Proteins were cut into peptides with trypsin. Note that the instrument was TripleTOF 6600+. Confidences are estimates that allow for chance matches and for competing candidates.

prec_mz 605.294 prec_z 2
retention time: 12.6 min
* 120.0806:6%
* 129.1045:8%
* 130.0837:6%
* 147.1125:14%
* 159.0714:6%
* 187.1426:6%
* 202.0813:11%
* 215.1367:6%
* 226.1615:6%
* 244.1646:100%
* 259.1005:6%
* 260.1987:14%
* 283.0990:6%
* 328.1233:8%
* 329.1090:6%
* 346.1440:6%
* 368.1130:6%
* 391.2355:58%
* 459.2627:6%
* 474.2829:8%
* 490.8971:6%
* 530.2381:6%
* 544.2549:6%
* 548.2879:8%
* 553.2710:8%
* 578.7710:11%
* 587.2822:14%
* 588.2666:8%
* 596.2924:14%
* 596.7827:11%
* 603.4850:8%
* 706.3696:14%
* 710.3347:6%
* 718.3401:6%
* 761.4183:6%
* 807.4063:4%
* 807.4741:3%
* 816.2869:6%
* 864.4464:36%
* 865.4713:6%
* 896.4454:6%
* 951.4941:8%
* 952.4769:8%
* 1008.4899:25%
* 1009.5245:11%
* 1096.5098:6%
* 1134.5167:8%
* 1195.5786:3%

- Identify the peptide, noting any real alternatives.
  SNGSGTMTDVIK (99%)

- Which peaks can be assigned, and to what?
  130.08: y1-NH3+ | 147.11: y1+ | 202.08: b2+ | 259.10: b3+ | 260.20: y2+ | 328.12: b4-H2O+ | 329.11: b4-NH3+ | 474.28: y4+ | 553.27: y11-NH3++ | 596.29: precursor-H2O++ | 596.78: precursor-NH3++ | 706.37: y6+ | 864.45: y8+ | 951.49: y9+ | 1008.49: y10+

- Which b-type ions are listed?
  b2 and b3.

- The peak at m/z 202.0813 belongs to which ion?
  m/z 202.0813 corresponds to b2+, i.e. the first 2 residues (SN), charge 1+.

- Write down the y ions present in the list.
  y1, y2, y4, y6, y8, y9 and y10.

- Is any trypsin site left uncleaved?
  Zero.